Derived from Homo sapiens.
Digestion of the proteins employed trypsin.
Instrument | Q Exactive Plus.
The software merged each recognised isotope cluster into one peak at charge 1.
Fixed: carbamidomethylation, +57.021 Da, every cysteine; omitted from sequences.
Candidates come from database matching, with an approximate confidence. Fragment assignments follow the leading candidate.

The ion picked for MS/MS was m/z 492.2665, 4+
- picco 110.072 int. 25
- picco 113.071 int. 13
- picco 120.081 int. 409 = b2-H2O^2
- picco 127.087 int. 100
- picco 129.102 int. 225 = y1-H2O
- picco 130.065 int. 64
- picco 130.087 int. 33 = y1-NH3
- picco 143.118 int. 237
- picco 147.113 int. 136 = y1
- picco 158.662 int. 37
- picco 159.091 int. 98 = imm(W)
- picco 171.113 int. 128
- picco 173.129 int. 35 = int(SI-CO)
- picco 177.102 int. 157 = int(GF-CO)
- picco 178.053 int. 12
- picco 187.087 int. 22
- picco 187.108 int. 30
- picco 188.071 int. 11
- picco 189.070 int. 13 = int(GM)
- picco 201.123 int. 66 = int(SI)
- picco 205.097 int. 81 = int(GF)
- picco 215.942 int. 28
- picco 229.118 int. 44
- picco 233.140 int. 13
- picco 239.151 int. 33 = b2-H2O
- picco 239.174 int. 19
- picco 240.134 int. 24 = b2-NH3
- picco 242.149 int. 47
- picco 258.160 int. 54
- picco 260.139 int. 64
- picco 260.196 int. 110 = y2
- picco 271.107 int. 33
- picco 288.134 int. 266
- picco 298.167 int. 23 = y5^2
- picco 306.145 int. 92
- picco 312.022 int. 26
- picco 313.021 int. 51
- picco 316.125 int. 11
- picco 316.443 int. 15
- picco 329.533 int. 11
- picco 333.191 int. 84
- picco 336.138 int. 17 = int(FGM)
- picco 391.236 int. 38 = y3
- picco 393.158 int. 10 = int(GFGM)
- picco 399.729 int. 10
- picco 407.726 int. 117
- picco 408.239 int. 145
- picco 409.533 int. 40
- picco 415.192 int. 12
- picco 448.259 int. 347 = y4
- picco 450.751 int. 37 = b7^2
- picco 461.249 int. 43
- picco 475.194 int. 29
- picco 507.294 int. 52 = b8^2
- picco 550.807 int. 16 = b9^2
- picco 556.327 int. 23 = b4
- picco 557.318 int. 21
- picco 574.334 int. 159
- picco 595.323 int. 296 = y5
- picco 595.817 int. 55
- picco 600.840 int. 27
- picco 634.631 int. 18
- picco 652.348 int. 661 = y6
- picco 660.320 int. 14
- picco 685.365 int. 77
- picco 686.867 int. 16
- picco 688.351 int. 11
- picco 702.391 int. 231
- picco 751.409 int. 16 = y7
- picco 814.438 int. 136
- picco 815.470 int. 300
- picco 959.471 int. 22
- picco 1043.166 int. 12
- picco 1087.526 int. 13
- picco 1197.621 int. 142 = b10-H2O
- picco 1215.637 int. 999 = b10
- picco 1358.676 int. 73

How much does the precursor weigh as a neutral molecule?
Result 1965.037 Da; calc: (m/z − 1.00728) × 4.

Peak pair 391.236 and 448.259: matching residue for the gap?
Observed 57.023, residue mass 57.021, matched to glycine (G).

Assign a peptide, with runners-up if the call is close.
KQWLKESISDVGFGMLK
Est. probability: 0.99